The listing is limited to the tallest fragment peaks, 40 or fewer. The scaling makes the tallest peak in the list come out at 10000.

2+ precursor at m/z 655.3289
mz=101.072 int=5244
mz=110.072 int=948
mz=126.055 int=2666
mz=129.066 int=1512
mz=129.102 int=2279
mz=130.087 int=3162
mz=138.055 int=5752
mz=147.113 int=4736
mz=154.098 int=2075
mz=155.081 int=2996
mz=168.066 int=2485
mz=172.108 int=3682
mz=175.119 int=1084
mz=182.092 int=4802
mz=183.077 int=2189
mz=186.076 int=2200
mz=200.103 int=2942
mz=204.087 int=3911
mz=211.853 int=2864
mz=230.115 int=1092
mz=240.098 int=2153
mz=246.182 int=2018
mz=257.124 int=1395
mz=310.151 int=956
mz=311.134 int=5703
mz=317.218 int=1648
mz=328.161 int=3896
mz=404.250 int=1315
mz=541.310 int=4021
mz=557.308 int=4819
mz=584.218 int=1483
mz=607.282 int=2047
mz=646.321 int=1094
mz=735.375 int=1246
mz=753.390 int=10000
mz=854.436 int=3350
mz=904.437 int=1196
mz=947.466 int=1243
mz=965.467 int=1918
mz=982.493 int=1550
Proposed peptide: QAQQTPDHSAVK (0.99)
PTMs: none | Precursor error: +0.8 ppm | Organism: Bacillus subtilis
Annotation:
mz=101.072 int=5244 <a1>
mz=110.072 int=948 <Imm-H>
mz=126.055 int=2666 <?>
mz=129.066 int=1512 <?>
mz=129.102 int=2279 <y1-H2O>
mz=130.087 int=3162 <y1-NH3>
mz=138.055 int=5752 <?>
mz=147.113 int=4736 <y1>
mz=154.098 int=2075 <?>
mz=155.081 int=2996 <?>
mz=168.066 int=2485 <?>
mz=172.108 int=3682 <a2>
mz=175.119 int=1084 <?>
mz=182.092 int=4802 <b2-H2O>
mz=183.077 int=2189 <b2-NH3>
mz=186.076 int=2200 <?>
mz=200.103 int=2942 <b2>
mz=204.087 int=3911 <?>
mz=211.853 int=2864 <?>
mz=230.115 int=1092 <int QT>
mz=240.098 int=2153 <?>
mz=246.182 int=2018 <y2>
mz=257.124 int=1395 <int QQ>
mz=310.151 int=956 <b3-H2O>
mz=311.134 int=5703 <b3-NH3>
mz=317.218 int=1648 <y3>
mz=328.161 int=3896 <b3>
mz=404.250 int=1315 <y4>
mz=541.310 int=4021 <y5>
mz=557.308 int=4819 <?>
mz=584.218 int=1483 <?>
mz=607.282 int=2047 <int PDHSAV>
mz=646.321 int=1094 <parent-H2O++>
mz=735.375 int=1246 <y7-H2O>
mz=753.390 int=10000 <y7>
mz=854.436 int=3350 <y8>
mz=904.437 int=1196 <?>
mz=947.466 int=1243 <?>
mz=965.467 int=1918 <y9-NH3>
mz=982.493 int=1550 <y9>

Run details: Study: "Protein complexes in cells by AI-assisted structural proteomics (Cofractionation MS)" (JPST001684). organism=Bacillus subtilis subsp. subtilis str. 168. Cleavage enzyme: trypsin. Tandem mass spectra were obtained on Q Exactive.